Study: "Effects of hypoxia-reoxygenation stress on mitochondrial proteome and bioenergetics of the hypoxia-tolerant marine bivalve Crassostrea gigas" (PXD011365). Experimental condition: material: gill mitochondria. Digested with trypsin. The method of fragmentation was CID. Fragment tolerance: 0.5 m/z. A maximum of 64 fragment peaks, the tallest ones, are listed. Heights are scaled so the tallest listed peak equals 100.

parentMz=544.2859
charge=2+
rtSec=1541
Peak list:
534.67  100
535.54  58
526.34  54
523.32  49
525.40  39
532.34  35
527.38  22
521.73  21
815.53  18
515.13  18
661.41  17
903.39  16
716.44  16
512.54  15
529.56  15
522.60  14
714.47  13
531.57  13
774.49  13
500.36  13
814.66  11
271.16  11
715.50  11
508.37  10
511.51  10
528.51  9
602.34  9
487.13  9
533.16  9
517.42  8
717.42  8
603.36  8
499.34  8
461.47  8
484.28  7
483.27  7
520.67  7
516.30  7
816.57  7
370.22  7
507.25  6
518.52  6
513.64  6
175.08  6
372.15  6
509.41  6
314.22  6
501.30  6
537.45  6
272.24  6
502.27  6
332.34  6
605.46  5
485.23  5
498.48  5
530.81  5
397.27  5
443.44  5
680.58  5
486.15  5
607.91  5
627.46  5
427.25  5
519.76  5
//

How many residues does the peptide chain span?
Residues: 10.

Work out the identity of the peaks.
332.34  y3
461.47  y4
532.34  y5
661.41  y6
774.49  y7
903.39  y8
427.25  b4
627.46  b6
533.16  y5+i

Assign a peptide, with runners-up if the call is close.
LAELEAENAK [0.99]

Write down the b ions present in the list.
b4 and b6.

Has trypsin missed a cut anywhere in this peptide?
None were missed.

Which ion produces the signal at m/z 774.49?
Peak m/z 774.49 -> y7: the last 7 residues (LEAENAK), charge 1+.

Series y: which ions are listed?
y3, y4, y5, y6, y7 and y8.